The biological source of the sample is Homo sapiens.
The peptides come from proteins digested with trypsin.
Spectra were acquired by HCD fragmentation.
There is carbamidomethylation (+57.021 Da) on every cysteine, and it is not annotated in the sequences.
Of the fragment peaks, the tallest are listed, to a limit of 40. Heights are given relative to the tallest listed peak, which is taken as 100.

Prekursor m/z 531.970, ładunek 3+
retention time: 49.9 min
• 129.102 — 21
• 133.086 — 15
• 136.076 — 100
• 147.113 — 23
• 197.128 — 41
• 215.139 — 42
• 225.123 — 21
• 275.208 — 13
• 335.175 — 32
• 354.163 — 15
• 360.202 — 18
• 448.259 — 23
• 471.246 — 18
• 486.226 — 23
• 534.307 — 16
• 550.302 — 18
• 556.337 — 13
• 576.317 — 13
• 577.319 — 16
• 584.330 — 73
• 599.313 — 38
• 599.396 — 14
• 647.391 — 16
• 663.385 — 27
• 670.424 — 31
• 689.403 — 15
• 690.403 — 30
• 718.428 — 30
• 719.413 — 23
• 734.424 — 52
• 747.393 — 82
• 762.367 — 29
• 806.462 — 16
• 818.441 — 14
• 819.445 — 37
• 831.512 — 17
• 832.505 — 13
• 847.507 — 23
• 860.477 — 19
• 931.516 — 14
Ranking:
- GRAWLYLALM(+15.99)QKK - 0.99
Elemental formula: C74H120N20O17S
Explained intensity: 48%
From protein: RUN and FYVE domain-containing protein 1 (RUFY1, Q96T51)
Neutral mass: 1592.888 Da
Annotation:
129.102	y_1-18
136.076	imm(Y)
147.113	y_1
275.208	y_2
471.246	b_4
550.302	y_4
556.337	a_5
584.330	b_5
663.385	y_5
670.424	y_6-64
734.424	y_6
747.393	b_6
847.507	y_7
860.477	b_7
931.516	b_8
Likely interfering peptide: ELELQIGMK, charge 2, m/z 530.79; its peaks: y_3 335.175, y_4 448.259, y_5 576.317, y_6 689.403, y_7 818.441